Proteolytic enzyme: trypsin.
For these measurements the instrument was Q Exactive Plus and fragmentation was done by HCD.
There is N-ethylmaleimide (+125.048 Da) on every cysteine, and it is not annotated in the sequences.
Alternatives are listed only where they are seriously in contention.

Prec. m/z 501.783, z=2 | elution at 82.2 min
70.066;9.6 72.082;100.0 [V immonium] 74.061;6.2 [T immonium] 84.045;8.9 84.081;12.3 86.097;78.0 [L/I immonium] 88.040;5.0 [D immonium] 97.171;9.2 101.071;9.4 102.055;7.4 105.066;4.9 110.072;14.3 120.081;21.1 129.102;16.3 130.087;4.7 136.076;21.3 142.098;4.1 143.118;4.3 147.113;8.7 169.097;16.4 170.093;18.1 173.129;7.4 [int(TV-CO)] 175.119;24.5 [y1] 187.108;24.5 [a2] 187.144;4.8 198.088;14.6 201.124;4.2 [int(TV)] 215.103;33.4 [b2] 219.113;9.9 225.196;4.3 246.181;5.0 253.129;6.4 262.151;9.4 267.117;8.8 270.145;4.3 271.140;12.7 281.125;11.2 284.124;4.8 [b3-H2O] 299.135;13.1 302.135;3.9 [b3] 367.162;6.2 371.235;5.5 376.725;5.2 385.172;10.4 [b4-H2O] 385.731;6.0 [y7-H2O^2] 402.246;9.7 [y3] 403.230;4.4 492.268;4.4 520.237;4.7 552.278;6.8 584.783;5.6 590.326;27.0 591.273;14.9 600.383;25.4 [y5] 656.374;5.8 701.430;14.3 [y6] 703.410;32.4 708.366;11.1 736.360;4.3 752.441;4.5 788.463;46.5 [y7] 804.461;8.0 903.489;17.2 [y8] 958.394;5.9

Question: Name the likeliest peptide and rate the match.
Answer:
- VDSTVVNLR (prob. 99%)

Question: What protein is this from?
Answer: Midasin (Dmel\CG13185, A8DYB0), residues 296 to 304.

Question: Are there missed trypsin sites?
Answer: None present.